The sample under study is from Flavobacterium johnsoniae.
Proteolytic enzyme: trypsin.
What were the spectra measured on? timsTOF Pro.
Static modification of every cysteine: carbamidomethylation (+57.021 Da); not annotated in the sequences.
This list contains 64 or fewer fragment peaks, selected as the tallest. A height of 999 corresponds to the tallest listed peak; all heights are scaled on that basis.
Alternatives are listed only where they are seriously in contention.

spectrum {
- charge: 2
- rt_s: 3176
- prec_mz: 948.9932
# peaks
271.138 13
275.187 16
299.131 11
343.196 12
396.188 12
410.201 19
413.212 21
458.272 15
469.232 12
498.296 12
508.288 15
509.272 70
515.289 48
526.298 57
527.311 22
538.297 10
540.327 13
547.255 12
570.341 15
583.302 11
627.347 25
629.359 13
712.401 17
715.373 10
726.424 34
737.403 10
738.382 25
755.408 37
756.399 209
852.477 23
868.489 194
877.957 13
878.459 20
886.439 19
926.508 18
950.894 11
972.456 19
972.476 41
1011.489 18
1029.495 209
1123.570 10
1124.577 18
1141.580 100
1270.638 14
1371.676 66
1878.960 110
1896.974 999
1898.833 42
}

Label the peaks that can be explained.
458.272 y4; 515.289 y5; 756.399 y8; 972.476 y10; 1029.495 y11; 1270.638 y13; 1371.676 y14; 877.957 y18^2; 413.212 b5; 526.298 b6; 627.347 b7; 755.408 b8; 868.489 b9; 1141.580 b12; 1011.489 y11-18; 396.188 b5-17; 508.288 b6-18; 509.272 b6-17; 737.403 b8-18; 738.382 b8-17; 1123.570 b12-18; 1896.974 precursor; 271.138 int. GVN; 343.196 int. ITQ; 878.459 y18^2 M+1

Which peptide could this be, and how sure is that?
AAGVNITQIGSEPGSGPSVR [99%]